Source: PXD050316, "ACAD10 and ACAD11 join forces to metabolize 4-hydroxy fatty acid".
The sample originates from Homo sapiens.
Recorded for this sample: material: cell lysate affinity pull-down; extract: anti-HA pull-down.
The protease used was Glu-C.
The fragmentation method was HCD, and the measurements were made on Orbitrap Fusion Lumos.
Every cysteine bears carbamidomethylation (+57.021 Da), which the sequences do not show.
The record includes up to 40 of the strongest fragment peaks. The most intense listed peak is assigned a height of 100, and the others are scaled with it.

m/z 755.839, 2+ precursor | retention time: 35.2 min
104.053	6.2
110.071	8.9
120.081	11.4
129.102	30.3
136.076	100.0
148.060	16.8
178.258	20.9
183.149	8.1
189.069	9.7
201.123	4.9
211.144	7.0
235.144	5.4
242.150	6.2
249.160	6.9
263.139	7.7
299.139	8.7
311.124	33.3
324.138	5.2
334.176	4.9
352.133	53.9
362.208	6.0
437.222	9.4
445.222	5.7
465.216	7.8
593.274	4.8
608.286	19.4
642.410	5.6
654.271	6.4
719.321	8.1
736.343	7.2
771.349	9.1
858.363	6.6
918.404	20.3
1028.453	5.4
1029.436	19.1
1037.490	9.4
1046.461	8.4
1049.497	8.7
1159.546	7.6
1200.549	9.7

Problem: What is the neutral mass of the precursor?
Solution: Computed: 1509.663 Da. Method: (m/z − 1.00728) × 2.

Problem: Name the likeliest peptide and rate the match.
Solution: MGYLQGGKMAYYE
Certainty: 0.99

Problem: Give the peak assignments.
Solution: 148.060 [y1], 311.124 [y2], 918.404 [y8], 1046.461 [y9], 1159.546 [y10], 189.069 [b2], 352.133 [b3], 465.216 [b4], 593.274 [b5], 1037.490 [b10], 1200.549 [b11], 1028.453 [y9-H2O], 1029.436 [y9-NH3], 324.138 [a3], 437.222 [a4], 242.150 [LQ internal], 334.176 [GYL internal], 104.053 [imm. M], 136.076 [imm. Y]

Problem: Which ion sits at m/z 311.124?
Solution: m/z 311.124: y2, the last 2 residues (YE), charge 1+.

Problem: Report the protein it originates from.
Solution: N-acylneuraminate cytidylyltransferase (CMAS, Q8NFW8), residues 227 to 239.

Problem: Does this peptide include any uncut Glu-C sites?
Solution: The peptide contains none.

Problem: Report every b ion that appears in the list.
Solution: b2, b3, b4, b5, b10 and b11.